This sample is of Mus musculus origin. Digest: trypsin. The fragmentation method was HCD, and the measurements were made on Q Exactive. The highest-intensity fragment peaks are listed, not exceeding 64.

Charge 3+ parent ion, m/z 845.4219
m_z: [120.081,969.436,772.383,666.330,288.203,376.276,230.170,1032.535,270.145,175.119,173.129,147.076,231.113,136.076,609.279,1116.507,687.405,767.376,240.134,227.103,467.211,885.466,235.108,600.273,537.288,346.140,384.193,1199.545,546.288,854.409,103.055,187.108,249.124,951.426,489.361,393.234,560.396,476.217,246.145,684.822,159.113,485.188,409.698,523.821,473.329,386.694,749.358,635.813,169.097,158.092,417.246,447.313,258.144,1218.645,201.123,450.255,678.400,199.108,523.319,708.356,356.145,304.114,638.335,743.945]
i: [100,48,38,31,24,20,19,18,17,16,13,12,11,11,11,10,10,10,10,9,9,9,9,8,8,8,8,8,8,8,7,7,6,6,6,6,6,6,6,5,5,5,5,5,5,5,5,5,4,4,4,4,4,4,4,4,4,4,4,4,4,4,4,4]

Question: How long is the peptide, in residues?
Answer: 20 amino acid residues.

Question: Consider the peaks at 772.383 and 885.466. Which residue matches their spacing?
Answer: The spacing comes out at 113.083. That corresponds to leucine or isoleucine (L/I), residue mass 113.084.

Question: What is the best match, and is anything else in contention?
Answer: (+229.16)-YGSETSDFTVSVFIPEEELR
Reliability: 0.99

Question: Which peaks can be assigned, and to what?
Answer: imm F (120.081), imm Y (136.076), y1-NH3 (158.092), int VS-CO (159.113), int VS-H2O (169.097), int TV-CO (173.129), y1 (175.119), int VS (187.108), int PE-CO (199.108), int TV (201.123), int PE (227.103), cleaved tag (230.170), int FT-H2O (231.113), int FT (249.124), y2 (288.203), int TSD (304.114), int PEE (356.145), y6++ (386.694), b1 (393.234), y3 (417.246), b2 (450.255), int PEEE (485.188), b3 (537.288), y4 (546.288), a4 (638.335), b4 (666.330), b5 (767.376), y6 (772.383), b6 (854.409), y7 (885.466), b7-H2O (951.426), b7 (969.436), y8 (1032.535), b8 (1116.507), b9-H2O (1199.545), y10 (1218.645)

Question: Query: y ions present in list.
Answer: y1, y2, y3, y4, y6, y7, y8 and y10.

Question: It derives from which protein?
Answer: Myomesin-1 (Myom1, Q62234), residues 1634 to 1653.

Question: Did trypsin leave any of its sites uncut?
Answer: No.

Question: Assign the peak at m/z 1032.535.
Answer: The signal at m/z 1032.535 corresponds to y8, namely the last 8 residues (FIPEEELR), charge 1+.